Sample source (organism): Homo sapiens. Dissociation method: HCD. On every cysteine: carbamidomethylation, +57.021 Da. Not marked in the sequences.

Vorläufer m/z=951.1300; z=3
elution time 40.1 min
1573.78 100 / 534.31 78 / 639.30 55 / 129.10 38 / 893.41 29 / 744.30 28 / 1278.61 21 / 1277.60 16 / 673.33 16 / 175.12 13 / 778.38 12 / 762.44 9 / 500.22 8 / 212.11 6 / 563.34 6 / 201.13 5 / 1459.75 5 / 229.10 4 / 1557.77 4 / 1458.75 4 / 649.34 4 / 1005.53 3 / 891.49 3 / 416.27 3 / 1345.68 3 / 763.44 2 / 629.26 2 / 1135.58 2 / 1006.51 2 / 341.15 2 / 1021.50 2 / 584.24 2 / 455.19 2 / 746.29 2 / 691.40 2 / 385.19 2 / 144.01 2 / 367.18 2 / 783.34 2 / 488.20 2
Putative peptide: DRQMFLATWKDIPNENEAQFQIR with an M+1 precursor
Probability correct: 50%
Close rivals: DRQ[Deamidated]MFLATWKDIPNENEAQFQIR, 35%
Annotation for the leading candidate: y1 at 175.12, y3 at 416.27, y4 at 563.34, y5 at 691.40, y6 at 762.44, y8 at 1005.53, y11 at 1345.68, y11^2+ at 673.33, y12 at 1458.75, y13 at 1573.78, y13-18^2+ at 778.38, internal-PNE at 341.15, internal-PNEN at 455.19, internal-PNENE at 584.24